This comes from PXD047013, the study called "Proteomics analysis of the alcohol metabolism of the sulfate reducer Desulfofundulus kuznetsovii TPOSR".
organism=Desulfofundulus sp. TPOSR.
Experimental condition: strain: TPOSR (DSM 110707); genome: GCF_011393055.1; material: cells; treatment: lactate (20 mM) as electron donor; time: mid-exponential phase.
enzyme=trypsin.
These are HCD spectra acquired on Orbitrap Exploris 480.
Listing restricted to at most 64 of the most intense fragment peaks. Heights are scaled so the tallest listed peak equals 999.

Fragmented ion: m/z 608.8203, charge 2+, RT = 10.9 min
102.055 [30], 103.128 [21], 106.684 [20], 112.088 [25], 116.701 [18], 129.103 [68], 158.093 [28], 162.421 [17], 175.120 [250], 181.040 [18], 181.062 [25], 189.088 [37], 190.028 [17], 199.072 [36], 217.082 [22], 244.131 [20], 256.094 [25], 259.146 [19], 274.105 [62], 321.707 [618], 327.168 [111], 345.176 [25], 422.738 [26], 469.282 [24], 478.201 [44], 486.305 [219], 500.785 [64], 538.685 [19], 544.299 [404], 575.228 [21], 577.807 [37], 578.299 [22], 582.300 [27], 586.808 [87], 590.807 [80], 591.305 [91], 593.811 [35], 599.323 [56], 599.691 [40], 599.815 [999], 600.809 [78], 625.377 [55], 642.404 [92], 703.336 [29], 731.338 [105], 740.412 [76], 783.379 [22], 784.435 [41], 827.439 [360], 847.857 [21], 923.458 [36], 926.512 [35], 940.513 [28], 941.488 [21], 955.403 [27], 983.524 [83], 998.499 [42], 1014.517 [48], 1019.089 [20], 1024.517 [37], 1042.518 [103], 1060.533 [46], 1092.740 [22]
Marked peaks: a1 at 102.055 | immonium R-NH3 at 112.088 | y1-NH3 at 158.093 | y1 at 175.120 | a2 at 189.088 | b2-H2O at 199.072 | b2 at 217.082 | int. SGV at 244.131 | b3-H2O at 256.094 | b3 at 274.105 | y5^2 at 321.707 | y7^2 at 422.738 | y4-NH3 at 469.282 | y4 at 486.305 | y9^2 at 500.785 | y10^2 at 544.299 | b6 at 575.228 | parent-H2O^2 at 599.815 | y5-NH3 at 625.377 | y5 at 642.404 | a7 at 703.336 | b7 at 731.338 | y6-NH3 at 740.412 | y7-NH3 at 827.439 | b9-H2O at 923.458 | y8-NH3 at 926.512 | y9-NH3 at 983.524 | b10-H2O at 1024.517 | b10 at 1042.518
Candidate: ESGVSDRPLTR
Estimated confidence: 0.99
Molecular formula: C49H85N17O19
Precursor mass error: +4.3 ppm
Matched intensity: 75%
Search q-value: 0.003
Protein: Predicted ATPase of the ABC class (SAMN02745219_00454, A0A1M6BNC2)
Stretches of unproven order: S5-D6, P8-T10